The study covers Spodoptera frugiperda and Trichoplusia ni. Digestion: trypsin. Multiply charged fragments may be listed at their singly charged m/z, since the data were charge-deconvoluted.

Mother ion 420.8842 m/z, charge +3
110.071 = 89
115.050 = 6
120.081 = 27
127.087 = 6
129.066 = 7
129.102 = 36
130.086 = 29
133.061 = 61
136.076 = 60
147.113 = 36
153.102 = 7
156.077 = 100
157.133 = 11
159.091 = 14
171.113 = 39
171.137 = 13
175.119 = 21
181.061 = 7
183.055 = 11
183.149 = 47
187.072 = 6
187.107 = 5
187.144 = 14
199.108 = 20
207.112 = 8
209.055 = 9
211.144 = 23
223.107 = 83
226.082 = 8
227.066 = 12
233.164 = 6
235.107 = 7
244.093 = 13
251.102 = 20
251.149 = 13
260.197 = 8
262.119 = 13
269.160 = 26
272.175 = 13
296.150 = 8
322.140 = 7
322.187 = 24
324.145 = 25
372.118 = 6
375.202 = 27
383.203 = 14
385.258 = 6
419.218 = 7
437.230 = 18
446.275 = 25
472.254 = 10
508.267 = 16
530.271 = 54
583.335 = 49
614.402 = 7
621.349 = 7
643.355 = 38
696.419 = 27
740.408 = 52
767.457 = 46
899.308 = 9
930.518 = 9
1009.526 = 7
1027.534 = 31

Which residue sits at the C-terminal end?
Residue: lysine (K).

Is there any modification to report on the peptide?
No modification to report.

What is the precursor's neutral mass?
In daltons, 1259.631, from (m/z − 1.00728) × 3.

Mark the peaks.
110.07 imm. H; 136.08 imm. Y; 583.34 y4; 767.46 y6; 147.11 y1; 129.10 y1-H2O; 130.09 y1-NH3; 696.42 y5; 446.28 y3; 322.19 ALH internal; 437.23 LHW internal; 508.27 ALHW internal; 159.09 imm. W; 244.09 b2; 227.07 b2-NH3; 930.52 y7; 226.08 b2-H2O; 260.20 y2; 322.14 SYA internal

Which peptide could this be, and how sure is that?
DQSYALHWIK 0.99

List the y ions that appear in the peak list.
y1, y2, y3, y4, y5, y6 and y7.